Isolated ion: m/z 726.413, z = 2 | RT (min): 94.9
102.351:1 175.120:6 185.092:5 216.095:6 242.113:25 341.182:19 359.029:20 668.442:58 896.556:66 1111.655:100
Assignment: [+27.9949]-VGGVSQDLPIGLLR
How sure: 0.40
Alternative assignments: none
Observed mass: 1450.811 Da
Fragment assignments:
y10: 1111.655
y8: 896.556
y6: 668.442
b3: 242.113
b4: 341.182
y1: 175.120
b2: 185.092

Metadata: Derived from Chlamydomonas reinhardtii. Protein digestion was performed with trypsin. The instrument used was Q Exactive HF.